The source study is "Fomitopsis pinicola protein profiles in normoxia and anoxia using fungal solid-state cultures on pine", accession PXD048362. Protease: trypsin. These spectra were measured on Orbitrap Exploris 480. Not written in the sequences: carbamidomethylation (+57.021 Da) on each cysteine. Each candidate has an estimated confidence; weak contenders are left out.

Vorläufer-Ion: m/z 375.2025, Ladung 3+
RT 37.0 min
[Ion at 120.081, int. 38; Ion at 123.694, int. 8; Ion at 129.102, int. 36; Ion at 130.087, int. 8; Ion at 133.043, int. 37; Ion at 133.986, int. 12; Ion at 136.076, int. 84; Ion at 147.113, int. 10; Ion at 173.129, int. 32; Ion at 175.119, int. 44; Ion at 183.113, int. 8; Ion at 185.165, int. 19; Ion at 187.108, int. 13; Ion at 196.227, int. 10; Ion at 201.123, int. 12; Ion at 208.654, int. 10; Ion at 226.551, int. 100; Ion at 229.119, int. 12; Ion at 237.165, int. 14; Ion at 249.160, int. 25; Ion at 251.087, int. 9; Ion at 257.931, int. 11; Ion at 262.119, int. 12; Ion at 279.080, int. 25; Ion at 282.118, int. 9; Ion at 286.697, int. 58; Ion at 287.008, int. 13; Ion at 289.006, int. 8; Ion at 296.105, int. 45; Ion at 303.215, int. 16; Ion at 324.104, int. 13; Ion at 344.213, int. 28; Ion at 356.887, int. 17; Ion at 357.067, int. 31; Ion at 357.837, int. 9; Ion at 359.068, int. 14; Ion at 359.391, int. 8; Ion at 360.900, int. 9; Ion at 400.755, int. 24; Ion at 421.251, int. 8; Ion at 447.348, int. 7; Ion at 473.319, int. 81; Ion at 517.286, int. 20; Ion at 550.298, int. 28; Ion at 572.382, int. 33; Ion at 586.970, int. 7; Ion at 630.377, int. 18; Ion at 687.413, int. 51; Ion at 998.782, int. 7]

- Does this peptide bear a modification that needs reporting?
  No reportable modification.

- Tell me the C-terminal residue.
  Arginine, R.

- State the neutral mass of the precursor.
  A neutral mass of 1122.586 Da follows from (m/z − 1.00728) × 3.

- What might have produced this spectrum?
  CYLDVGLKR, 99%

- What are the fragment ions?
  136.076	Imm-Y
473.319	y4
286.697	y5++
687.413	y6
296.105	a2
175.119	y1
133.043	a1
572.382	y5
344.213	y6++
400.755	y7++
303.215	y2
237.165	y4++
324.104	b2
229.119	internal-LD
201.123	internal-LD-CO
208.654	y3++

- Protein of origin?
  60S ribosomal protein L5 (DAEQUDRAFT_753843, A0A165U470, Daedalea quercina), residues 146 to 154; the same sequence is also encoded elsewhere (other genes: 1).

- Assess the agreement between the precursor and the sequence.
  Expected m/z 375.2025; deviation +0.1 ppm.

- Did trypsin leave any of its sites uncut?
  The number of missed sites is 1: after K8.

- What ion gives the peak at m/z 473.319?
  m/z 473.319: y4, the last 4 residues (GLKR), charge 1+.